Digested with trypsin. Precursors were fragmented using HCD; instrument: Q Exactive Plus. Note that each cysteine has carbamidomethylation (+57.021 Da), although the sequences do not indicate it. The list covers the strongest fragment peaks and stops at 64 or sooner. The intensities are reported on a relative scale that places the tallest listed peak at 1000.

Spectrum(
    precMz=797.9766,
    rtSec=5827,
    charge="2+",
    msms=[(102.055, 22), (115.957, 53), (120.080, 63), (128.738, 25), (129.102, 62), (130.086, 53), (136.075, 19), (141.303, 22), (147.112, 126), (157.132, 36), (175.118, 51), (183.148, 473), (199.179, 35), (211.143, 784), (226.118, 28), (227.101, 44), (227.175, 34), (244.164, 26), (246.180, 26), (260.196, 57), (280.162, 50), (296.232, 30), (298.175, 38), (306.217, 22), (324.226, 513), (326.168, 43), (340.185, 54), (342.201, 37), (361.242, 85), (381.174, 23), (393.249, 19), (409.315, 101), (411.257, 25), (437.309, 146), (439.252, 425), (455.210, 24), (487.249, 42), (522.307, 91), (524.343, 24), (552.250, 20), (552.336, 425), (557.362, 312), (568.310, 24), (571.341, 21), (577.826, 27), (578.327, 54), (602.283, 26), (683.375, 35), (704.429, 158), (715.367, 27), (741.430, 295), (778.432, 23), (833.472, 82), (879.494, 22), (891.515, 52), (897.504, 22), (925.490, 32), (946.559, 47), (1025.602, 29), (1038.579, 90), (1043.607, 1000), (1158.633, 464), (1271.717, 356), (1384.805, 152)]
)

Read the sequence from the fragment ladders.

Precursor neutral mass is 1593.939 Da (m/z 797.9766, charge state 2+).

y series, reading in from the C-terminus, initial value water plus a proton (19.018):
y1 147.112: +128.094 = K
y2 260.196: +113.084 = L/I
y3 361.242: +101.046 = T
y5 557.362: +196.120 = a gap (could be P + V, in either order)
y6 704.429: +147.067 = F
y7 833.472: +129.043 = E
y8 946.559: +113.087 = L/I
y9 1043.607: +97.048 = P
y10 1158.633: +115.026 = D
y11 1271.717: +113.084 = L/I
y12 1384.805: +113.088 = L/I
End of the y ladder to MH+: 210.14 = a gap (could be L/I + P, in either order)

b ladder (N-terminus first), start = proton (1.007):
b2 211.143: +210.136 = a gap (could be L/I + P, in either order)
b3 324.226: +113.083 = L/I
b4 437.309: +113.083 = L/I
b5 552.336: +115.027 = D
b? 891.515: +339.179 = a stretch of undetermined residues
b? 1038.579: +147.064 = F

What the steps support is <gap 210.136>LLDPLEF<gap 196.120>TLK; they leave the rest open. L is written for L/I.

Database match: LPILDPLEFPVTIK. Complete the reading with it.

Gap 210.136 -> LP (210.137)
Gap 196.120 -> PV (196.121)
The whole peptide comes to 1593.938 Da, against 1593.939 measured.

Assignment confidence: secure
Matched peaks: 102.055 is immonium E, 120.080 is immonium F, 129.102 is y1-H2O, 130.086 is y1-NH3, 147.112 is y1, 183.148 is a2, 199.179 is internal IL-CO, 211.143 is b2, 227.175 is internal IL, 260.196 is y2, 280.162 is internal PVT-H2O, 296.232 is a3, 298.175 is internal PVT, 306.217 is b3-H2O, 324.226 is b3, 326.168 is internal LDP, 340.185 is internal PLE, 342.201 is internal ILD, 361.242 is y3, 409.315 is a4, 411.257 is internal PVTI, 437.309 is b4, 439.252 is internal PILD, 455.210 is internal DPLE, 487.249 is internal PLEF, 522.307 is y9 2+, 524.343 is a5, 552.336 is b5, 557.362 is y5, 683.375 is internal PLEFPV, 704.429 is y6, 741.430 is y13 2+, 833.472 is y7, 891.515 is b8, 946.559 is y8, 1025.602 is y9-H2O, 1038.579 is b9, 1043.607 is y9, 1158.633 is y10, 1271.717 is y11, 1384.805 is y12